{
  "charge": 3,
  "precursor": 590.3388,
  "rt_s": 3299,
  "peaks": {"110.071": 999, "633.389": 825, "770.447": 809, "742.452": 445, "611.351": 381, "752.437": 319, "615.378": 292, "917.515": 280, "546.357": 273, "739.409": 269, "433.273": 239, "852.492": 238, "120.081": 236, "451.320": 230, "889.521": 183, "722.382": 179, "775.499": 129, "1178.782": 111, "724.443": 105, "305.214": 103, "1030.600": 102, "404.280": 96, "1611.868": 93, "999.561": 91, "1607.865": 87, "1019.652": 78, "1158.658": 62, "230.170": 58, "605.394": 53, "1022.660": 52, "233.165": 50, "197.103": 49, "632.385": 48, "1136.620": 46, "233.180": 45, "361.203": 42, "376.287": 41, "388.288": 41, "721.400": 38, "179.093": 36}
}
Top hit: [+304.2071]-QLSHFLQC[+57.0215]K[+304.2071]
Confidence in the match: almost certain
Could also be: none in contention
Modified residues: a TMTpro tag on the N-terminus, carbamidomethylation on C8 and a TMTpro tag on K9; Elemental formula: C67[13C]14H131N17[15N]4O20S; Calculated mass: 1767.9951 Da; Precursor mass error: -0.3 ppm; Matched intensity: 85%; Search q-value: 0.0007; Precursor neutral mass: 1767.995 Da
Peak labels: imm. H 110.071, imm. F 120.081, whole tag 305.214, b1 433.273, y1 451.320, b2 546.357, a3 605.394, y2 611.351, b3-18 615.378, b3 633.389, y3-18 721.400, y3-17 722.382, y3 739.409, a4 742.452, b4-18 752.437, b4 770.447, y4 852.492, a5 889.521, b5 917.515, y5 999.561, b6 1030.600, y6 1136.620, b7 1158.658

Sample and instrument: Organism of origin: Rattus norvegicus. Experimental condition: material: hippocampus; time: aged (70 weeks old at start); tmt mix: ethanol gavage and water gavage rats; fraction: 18. Proteolytic enzyme: trypsin. Acquisition instrument: Q Exactive HF.